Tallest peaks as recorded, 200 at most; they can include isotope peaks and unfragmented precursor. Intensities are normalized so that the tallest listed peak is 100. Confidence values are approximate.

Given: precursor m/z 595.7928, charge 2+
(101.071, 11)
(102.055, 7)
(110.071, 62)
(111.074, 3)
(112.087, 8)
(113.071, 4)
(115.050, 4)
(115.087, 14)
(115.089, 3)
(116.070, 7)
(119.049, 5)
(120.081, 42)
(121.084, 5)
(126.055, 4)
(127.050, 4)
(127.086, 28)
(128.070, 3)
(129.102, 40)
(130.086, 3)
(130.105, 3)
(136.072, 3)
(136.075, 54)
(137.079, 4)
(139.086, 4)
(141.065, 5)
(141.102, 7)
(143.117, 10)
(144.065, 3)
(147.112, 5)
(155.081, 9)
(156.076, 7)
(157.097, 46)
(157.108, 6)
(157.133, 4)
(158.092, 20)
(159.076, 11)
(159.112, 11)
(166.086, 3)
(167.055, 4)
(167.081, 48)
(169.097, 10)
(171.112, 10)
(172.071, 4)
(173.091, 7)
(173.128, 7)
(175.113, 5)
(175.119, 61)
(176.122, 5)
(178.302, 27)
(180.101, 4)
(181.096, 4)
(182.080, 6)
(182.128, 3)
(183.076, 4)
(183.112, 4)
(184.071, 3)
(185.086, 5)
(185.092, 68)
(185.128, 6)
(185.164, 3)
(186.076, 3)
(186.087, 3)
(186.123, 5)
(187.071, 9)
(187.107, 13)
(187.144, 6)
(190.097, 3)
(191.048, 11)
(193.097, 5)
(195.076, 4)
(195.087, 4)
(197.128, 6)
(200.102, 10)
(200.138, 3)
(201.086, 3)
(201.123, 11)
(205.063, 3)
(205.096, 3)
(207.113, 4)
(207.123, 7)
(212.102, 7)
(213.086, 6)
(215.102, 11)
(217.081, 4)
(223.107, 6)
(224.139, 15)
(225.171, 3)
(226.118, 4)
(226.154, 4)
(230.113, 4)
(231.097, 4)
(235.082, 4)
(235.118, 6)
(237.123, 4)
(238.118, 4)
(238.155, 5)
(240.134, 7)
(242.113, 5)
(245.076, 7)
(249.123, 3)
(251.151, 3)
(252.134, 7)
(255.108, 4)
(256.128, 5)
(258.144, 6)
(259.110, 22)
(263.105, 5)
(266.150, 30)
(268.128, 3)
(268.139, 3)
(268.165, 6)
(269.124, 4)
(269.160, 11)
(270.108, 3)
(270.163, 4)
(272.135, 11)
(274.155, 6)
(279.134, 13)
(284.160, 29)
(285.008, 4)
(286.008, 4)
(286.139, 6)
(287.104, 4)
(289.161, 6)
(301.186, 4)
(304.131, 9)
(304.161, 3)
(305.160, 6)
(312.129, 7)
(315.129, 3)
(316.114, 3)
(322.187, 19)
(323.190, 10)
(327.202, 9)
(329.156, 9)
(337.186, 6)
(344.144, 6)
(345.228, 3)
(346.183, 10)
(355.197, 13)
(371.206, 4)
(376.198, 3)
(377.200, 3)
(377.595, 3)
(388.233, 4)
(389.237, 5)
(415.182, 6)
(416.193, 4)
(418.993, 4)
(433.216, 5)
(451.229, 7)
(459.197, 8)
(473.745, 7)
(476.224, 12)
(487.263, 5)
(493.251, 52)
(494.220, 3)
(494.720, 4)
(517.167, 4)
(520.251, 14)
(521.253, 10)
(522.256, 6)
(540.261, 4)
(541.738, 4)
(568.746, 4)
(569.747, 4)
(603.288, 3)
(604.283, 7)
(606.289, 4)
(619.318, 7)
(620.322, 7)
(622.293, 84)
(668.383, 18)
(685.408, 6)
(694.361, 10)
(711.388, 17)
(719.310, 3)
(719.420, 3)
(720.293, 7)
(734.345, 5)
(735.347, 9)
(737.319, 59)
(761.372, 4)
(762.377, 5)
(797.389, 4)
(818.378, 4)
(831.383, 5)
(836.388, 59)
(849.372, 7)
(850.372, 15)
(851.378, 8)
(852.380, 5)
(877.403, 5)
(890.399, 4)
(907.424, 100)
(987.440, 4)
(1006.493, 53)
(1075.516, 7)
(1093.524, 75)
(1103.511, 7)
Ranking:
1. PSVAVDEFGNR | 99%
Elemental formula: C51H79N15O18; Error: -1.4 ppm; Explained intensity: 51%; Cleavages seen: 10 of 10; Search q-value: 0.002; Precursor neutral mass: 1189.571 Da; Cleavage: one end was not made by the enzyme; Stretches of unproven order: none
Fragment ions: E immonium at 102.06 | R-NH3 immonium at 112.09 | F immonium at 120.08 | F immonium 13C at 121.08 | VA-CO internal at 143.12 | a2 at 157.10 | y1-H2O at 157.11 | y1-NH3 at 158.09 | SV-CO internal at 159.11 | b2-H2O at 167.08 | SV-H2O internal at 169.10 | VA internal at 171.11 | GN internal at 172.07 | y1 at 175.12 | y1 13C at 176.12 | b2 at 185.09 | SV internal at 187.11 | FG internal at 205.10 | VD internal at 215.10 | DE-CO internal at 217.08 | SVA-H2O internal at 240.13 | DE internal at 245.08 | SVA internal at 258.14 | b3-H2O at 266.15 | y2-NH3 at 272.14 | b3 at 284.16 | AVD internal at 286.14 | y2 at 289.16 | a4 at 327.20 | y3-NH3 at 329.16 | b4-H2O at 337.19 | VDE internal at 344.14 | y3 at 346.18 | b4 at 355.20 | AVDE internal at 415.18 | y4-NH3 at 476.22 | y4 at 493.25 | y5-H2O at 604.28 | y5 at 622.29 | y6-H2O at 719.31 | y6-NH3 at 720.29 | y6 at 737.32 | y7-H2O at 818.38 | y7 at 836.39 | y8-NH3 at 890.40 | y8 at 907.42 | y9 at 1006.49 | y10-H2O at 1075.52 | y10 at 1093.52

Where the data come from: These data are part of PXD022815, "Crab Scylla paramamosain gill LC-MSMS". Derived from Scylla paramamosain. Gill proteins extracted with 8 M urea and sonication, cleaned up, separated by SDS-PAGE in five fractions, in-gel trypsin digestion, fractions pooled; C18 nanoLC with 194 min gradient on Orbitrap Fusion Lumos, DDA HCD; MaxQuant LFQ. Protein cleavage by trypsin. Fragmentation by HCD; spectra measured on Orbitrap Fusion Lumos.